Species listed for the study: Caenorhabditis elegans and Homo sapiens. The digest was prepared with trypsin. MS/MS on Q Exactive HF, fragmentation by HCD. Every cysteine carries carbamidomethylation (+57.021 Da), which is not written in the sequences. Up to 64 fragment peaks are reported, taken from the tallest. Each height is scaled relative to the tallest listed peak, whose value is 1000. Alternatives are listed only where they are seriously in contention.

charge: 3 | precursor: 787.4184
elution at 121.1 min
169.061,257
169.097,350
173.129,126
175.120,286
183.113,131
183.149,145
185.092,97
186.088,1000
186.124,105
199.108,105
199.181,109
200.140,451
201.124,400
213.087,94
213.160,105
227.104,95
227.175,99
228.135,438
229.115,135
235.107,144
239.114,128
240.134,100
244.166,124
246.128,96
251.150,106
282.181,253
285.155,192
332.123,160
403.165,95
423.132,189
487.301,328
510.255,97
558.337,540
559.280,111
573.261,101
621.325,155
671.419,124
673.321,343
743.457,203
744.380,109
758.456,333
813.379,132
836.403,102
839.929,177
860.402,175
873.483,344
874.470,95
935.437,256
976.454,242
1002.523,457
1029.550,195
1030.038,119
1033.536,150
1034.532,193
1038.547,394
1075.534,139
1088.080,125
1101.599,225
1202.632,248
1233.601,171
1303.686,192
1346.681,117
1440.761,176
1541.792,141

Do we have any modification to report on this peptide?
Modifications to report: none.

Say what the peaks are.
175.120 [y1 +R], 487.301 [y5], 558.337 [y6 +A], 671.419 [y7 +L], 758.456 [y8 +S], 873.483 [y9 +D], 1002.523 [y10 +E], 1101.599 [y11 +V], 1202.632 [y12 +T], 1303.686 [y13 +T], 1440.761 [y14 +H], 1541.792 [y15 +T], 839.929 [y16^2 +H], 1038.547 [y20^2], 1088.080 [y21^2 +V], 186.088 [b2 +AN], 285.155 [b3 +V], 744.380 [b14^2], 1029.550 [y20-H2O^2], 1030.038 [y20-NH3^2], 169.061 [b2-NH3], 621.325 [b12-H2O^2], 836.403 [b16-H2O^2], 173.129 [int. TV-CO], 183.113 [int. TV-H2O], 199.181 [int. LL-CO], 200.140 [int. NL-CO], 201.124 [int. TV], 227.175 [int. LL], 228.135 [int. NL], 239.114 [int. HT], 251.150 [int. LH]

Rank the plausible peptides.
ANVGNLLHTHTTVEDSLAGLAAR
P(correct): 99%
Other contenders: none in contention